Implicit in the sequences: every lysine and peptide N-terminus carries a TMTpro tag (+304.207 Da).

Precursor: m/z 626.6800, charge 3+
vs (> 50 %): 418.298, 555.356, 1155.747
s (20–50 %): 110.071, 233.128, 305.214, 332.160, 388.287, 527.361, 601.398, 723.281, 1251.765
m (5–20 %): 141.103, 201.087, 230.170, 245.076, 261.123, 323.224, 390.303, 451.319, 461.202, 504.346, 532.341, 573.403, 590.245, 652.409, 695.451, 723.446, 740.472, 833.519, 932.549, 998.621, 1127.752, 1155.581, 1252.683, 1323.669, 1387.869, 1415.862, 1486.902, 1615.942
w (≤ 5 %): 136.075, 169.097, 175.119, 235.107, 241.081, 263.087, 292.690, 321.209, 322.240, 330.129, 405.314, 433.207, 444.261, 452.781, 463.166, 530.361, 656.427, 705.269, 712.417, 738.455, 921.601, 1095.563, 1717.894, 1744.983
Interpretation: LHPAKPYAEED
Probability correct: 99%
Molecular formula: C73[13C]14H134N16[15N]4O25 | Calculated monoisotopic mass: 1877.0180 Da | Intensity explained: 79% | Backbone bonds with an ion: 9 of 10 | Precursor neutral mass: 1877.018 Da | Residues the ladder does not order: P6-Y7
Identified fragments:
263.087	y2+
463.166	y4+
723.281	y6+
1155.581	y7+
1323.669	y9+
418.298	b1+
555.356	b2+
652.409	b3+
723.446	b4+
1155.747	b5+
1415.862	b7+
1486.902	b8+
1615.942	b9+
1744.983	b10+
245.076	y2-H2O+
705.269	y6-H2O+
390.303	a1+
527.361	a2+
695.451	a4+
1127.752	a5+
1387.869	a7+
141.103	int PA-CO
169.097	int PA
201.087	int AE
233.128	int PY-CO
235.107	int YA
261.123	int PY
330.129	int AEE
332.160	int PYA
461.202	int PYAE
504.346	int AK
530.361	int KP
590.245	int PYAEE
601.398	int PAK
738.455	int HPAK
932.549	int PAKPYA
110.071	H immonium
136.075	Y immonium
305.214	intact tag

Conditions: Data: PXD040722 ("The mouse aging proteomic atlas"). Species: Mus musculus. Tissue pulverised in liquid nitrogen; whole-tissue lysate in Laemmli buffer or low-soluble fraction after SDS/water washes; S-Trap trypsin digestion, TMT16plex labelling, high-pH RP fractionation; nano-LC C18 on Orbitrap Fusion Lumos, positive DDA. Conditions of this sample: strain: C57BL/6J; genotype: wild type; mixed in run: ages 6, 15, 24 and 30 months. The protease here was trypsin. Tandem mass spectra were obtained on Orbitrap Fusion Lumos.